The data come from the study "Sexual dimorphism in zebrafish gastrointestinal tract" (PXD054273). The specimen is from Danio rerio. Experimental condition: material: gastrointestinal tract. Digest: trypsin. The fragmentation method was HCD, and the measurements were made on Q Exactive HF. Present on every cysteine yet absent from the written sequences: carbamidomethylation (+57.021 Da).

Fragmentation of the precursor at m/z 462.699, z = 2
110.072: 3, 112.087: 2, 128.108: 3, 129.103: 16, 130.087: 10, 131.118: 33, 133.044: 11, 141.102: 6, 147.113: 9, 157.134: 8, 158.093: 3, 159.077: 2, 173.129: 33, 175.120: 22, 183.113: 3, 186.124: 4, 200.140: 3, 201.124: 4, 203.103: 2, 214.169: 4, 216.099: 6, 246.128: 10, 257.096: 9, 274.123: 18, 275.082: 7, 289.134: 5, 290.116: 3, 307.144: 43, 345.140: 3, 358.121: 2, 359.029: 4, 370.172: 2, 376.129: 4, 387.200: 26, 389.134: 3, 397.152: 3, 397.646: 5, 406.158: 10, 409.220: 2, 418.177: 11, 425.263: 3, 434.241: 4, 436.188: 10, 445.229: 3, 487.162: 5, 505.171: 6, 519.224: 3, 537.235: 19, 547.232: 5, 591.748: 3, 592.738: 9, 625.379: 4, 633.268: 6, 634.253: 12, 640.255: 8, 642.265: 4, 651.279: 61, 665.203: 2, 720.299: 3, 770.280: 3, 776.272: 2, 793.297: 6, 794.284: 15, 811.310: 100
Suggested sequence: ICNTECK
Posterior probability: 0.99
Next best: none in contention
Chemical formula: C35H61N11O14S2; Cleavages seen: 6 of 6; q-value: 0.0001; Protein match: Collagen alpha-6(VI) chain isoform X1 (LOC100535278, A0AC58H351); Protein positions: 1189-1195; Neutral mass: 923.383 Da; Order not shown by the fragments: none
What each peak is:
ion	m/z
y1+	147.113
y2+	307.144
y3+	436.188
y4+	537.235
y5+	651.279
y6+	811.310
y6++	406.158
b2+	274.123
y1-H2O+	129.103
y1-NH3+	130.087
y2-H2O+	289.134
y2-NH3+	290.116
y3-H2O+	418.177
y4-H2O+	519.224
y5-H2O+	633.268
y5-NH3+	634.253
y6-H2O+	793.297
y6-NH3+	794.284
y6-H2O++	397.152
y6-NH3++	397.646
a2+	246.128
int(NT)	216.099
int(CN)	275.082
int(NTE)	345.140
int(CNT-H2O)	358.121
int(CNT)	376.129
int(CNTE)	505.171
immonium C(cam)	133.044